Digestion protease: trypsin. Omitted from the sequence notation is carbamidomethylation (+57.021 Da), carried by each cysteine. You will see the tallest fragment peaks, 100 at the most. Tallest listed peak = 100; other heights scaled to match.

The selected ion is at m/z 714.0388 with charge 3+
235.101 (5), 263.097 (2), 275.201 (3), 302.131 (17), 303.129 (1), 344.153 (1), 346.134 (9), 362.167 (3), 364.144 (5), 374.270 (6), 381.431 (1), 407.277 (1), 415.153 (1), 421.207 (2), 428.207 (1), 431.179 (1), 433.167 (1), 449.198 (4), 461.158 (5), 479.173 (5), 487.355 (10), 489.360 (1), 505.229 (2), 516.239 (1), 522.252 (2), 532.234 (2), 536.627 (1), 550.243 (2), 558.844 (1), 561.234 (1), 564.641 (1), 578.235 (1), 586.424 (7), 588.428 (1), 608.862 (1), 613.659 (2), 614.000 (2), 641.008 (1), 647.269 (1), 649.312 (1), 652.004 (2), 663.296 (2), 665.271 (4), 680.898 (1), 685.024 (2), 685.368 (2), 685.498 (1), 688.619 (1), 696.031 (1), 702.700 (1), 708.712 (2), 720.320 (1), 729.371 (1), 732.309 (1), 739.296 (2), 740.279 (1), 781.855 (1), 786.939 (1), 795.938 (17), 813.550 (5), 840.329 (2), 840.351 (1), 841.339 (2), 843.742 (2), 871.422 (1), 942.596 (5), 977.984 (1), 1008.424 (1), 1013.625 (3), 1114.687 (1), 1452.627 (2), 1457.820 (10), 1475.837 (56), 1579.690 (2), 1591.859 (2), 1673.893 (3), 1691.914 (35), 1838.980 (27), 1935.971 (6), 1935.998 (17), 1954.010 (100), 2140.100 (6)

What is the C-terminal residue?
Lysine, written K.

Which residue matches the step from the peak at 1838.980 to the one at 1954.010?
A residue mass of 115.027, that of aspartate (D), matches the observed gap of 115.030.

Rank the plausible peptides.
SVDFTDPYTTAEQVVIVKK (near certain)

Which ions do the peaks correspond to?
275.201 y2, 302.131 b3, 362.167 int VDF, 374.270 y3, 407.277 y7(2+), 421.207 a4, 449.198 b4, 479.173 int DFTD, 487.355 y4, 522.252 a5, 532.234 b5-H2O, 550.243 b5, 586.424 y5, 647.269 b6-H2O, 652.004 y17(3+), 663.296 int PYTTAE, 665.271 b6, 680.898 y12-H2O(2+), 685.024 y18(3+), 685.498 y6, 786.939 y14-H2O(2+), 795.938 y14(2+), 813.550 y7, 942.596 y8, 1008.424 b9-H2O, 1013.625 y9, 1114.687 y10, 1457.820 y13-H2O, 1475.837 y13, 1673.893 y15-H2O, 1691.914 y15, 1838.980 y16, 1935.998 y17-H2O, 1954.010 y17, 2140.100 precursor